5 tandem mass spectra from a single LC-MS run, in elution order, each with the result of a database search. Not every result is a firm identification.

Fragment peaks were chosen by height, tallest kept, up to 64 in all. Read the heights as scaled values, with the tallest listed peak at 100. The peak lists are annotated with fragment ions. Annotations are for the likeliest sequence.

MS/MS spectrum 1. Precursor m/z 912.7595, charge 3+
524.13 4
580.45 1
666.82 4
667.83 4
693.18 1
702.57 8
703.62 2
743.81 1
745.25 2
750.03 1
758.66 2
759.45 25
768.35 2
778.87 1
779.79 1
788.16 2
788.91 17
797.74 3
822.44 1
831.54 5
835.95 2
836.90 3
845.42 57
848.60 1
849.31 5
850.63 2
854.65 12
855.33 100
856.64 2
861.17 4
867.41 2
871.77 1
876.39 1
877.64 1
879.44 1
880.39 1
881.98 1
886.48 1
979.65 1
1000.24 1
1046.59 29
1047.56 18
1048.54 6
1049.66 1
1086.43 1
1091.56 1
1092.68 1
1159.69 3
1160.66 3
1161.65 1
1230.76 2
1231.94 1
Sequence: no peptide assigned
Neutral mass: 2735.257 Da

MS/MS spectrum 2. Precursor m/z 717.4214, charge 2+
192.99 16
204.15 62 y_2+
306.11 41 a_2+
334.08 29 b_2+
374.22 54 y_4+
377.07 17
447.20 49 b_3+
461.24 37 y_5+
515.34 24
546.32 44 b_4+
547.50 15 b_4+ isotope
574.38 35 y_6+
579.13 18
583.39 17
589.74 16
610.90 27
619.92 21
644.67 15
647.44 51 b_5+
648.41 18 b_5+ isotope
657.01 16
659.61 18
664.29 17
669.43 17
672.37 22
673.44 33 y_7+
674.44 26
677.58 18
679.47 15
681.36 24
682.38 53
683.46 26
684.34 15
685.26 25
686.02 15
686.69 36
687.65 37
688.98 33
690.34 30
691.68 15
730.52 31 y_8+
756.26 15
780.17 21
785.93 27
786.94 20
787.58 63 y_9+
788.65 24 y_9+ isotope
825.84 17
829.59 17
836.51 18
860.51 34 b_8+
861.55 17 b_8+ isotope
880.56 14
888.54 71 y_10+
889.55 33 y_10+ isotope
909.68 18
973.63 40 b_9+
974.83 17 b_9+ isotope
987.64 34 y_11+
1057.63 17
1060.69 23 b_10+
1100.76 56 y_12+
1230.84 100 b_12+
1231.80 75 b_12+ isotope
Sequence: (cam)-YILVTGGVISGIGK 0.70; else anything else 0.30
Neutral mass: 1432.828 Da

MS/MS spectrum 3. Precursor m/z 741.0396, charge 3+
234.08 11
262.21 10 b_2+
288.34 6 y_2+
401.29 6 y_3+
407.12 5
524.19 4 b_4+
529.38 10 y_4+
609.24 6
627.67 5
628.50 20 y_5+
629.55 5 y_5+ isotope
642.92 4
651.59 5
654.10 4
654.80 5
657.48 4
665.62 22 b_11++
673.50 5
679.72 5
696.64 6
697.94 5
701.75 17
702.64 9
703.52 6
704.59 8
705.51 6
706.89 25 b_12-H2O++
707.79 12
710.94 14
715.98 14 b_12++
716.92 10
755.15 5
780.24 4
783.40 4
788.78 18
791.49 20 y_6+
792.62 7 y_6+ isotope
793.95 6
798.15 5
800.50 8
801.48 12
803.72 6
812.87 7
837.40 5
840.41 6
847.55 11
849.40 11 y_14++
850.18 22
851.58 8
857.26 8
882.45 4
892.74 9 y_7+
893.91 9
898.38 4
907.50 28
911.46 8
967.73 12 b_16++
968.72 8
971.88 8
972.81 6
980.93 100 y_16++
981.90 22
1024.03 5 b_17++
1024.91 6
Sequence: (cam)-GFFDPNTHENLTYVQLLR 0.70; else anything else 0.30
Neutral mass: 2220.097 Da

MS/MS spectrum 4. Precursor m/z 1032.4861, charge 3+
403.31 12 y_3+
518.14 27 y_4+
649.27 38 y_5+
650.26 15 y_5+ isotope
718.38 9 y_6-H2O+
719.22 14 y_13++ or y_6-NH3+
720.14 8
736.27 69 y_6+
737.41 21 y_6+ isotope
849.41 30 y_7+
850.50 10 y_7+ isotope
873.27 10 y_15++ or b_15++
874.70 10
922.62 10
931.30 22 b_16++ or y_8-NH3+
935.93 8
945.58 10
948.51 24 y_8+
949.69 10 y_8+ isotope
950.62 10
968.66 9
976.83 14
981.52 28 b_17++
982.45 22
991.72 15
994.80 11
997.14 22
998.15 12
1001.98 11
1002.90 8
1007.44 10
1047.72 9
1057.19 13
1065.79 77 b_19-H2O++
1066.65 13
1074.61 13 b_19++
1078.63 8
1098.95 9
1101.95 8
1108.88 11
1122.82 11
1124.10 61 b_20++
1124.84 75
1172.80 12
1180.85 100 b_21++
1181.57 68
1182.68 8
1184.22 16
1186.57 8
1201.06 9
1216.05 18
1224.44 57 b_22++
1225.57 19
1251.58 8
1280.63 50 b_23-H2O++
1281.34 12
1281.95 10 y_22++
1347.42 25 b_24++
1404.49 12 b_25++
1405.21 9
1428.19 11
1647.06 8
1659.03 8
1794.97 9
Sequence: ALYDAELSQMQTH(cam)ISDTSVVLSMDNNR 0.30; else ALYDAELSQMQTHISD(cam)TSVVLSMDNNR 0.10; else ALYDAELSQM(cam)QTHISDTSVVLSMDNNR 0.10; else ALYDAE(cam)LSQMQTHISDTSVVLSMDNNR 0.10; else anything else 0.40
Neutral mass: 3094.436 Da

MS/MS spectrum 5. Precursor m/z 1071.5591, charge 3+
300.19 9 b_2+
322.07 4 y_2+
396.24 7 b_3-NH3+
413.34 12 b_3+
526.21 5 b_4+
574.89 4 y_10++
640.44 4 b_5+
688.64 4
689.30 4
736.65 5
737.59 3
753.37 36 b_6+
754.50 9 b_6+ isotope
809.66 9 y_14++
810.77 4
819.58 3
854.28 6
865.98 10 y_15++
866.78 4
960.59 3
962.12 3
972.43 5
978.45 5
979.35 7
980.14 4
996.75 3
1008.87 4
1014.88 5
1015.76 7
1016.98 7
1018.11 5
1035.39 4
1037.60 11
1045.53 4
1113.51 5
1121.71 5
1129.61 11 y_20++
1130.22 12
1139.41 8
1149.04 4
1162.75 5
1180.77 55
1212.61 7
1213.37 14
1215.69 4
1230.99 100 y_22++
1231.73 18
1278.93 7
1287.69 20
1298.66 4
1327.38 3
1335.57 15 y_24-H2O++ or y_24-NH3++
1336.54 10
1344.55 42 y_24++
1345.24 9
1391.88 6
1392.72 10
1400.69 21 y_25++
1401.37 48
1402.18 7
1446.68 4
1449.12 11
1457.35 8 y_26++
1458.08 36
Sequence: (cam)-NQILNLTTDNANILLQIDNARLAADDFR 0.75; else anything else 0.25
Neutral mass: 3211.655 Da

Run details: The sample originates from Homo sapiens. Sample conditions: strain: 38HK (HPV38 E6/E7-transformed keratinocytes); material: nuclear protein extract; extract: tandem affinity purification (IgG then calmodulin). Digestion of the proteins employed trypsin. Instrument used: LTQ Orbitrap Elite. Fragmentation used: CID. Fragment tolerance: 0.5 m/z.